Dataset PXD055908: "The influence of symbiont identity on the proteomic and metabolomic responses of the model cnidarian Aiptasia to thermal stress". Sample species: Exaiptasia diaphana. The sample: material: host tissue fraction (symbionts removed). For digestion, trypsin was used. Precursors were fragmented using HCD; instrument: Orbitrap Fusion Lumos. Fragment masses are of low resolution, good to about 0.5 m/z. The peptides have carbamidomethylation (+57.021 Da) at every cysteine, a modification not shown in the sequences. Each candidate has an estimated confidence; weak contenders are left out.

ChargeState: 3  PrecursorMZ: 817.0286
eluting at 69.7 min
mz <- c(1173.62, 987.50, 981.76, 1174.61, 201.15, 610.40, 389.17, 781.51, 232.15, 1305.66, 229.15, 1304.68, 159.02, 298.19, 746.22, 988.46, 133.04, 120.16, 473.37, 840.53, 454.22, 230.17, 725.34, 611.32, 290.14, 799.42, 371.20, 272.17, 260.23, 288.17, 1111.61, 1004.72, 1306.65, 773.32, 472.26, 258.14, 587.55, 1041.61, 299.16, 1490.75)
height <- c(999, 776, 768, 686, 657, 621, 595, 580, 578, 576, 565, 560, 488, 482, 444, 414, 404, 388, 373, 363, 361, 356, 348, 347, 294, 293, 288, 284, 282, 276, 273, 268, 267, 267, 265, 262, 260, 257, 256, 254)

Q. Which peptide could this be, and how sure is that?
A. VECVGDDIAWMWFDDHGQLR
Match probability: 0.99

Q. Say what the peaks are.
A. 120.16 = F immonium, 159.02 = W immonium, 201.15 = a2, 229.15 = b2, 288.17 = y2, 371.20 = b3-H2O, 389.17 = b3, 473.37 = y4, 587.55 = y9^2+, 610.40 = y5, 725.34 = y6, 746.22 = y11^2+, 781.51 = y12^2+, 840.53 = y7, 981.76 = y16^2+, 987.50 = y8, 988.46 = y8 isotope, 1173.62 = y9, 1174.61 = y9 isotope, 1304.68 = y10, 1305.66 = y10 isotope, 1490.75 = y11

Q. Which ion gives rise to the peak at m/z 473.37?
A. The signal at m/z 473.37 corresponds to y4, namely the last 4 residues (GQLR), charge 1+.

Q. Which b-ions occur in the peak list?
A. b2 and b3.

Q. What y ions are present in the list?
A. y2, y4, y5, y6, y7, y8, y9, y10, y11, y12 and y16.